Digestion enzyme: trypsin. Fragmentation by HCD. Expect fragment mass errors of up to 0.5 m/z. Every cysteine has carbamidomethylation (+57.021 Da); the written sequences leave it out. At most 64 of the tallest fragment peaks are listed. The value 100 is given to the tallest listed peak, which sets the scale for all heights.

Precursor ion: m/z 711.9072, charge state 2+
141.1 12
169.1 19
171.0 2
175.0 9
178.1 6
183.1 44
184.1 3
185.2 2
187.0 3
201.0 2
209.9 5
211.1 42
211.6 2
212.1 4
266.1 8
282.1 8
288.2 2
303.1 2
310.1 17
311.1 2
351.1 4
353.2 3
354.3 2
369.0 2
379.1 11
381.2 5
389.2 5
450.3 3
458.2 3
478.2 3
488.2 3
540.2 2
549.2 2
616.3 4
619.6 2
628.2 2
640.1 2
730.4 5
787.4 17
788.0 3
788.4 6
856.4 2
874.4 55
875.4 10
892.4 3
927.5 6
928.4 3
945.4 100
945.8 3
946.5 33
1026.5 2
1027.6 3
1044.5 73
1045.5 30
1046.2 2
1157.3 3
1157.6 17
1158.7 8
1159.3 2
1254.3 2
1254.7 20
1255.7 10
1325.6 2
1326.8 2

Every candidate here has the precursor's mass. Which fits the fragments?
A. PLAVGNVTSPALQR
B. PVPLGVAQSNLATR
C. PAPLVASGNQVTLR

The answer is PAPLVASGNQVTLR, option C. Per candidate, the matched b and y ions number 6 for A, 2 for B and 19 for C.

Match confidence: 99%
Interpreted peaks:
ion	m/z
a2+	141.1
b2+	169.1
y1+	175.0
b3+	266.1
y2+	288.2
a4+	351.1
b4+	379.1
y3+	389.2
a5+	450.3
b5+	478.2
y4+	488.2
b6+	549.2
y5+	616.3
y6+	730.4
y7+	787.4
y8-H2O+	856.4
y8+	874.4
y8+ isotope	875.4
y9-H2O+	927.5
y9+	945.4
y10-H2O+	1026.5
y10-NH3+	1027.6
y10+	1044.5
y10+ isotope	1045.5
y11+	1157.6
y11+ isotope	1158.7
y12+	1254.7
y12+ isotope	1255.7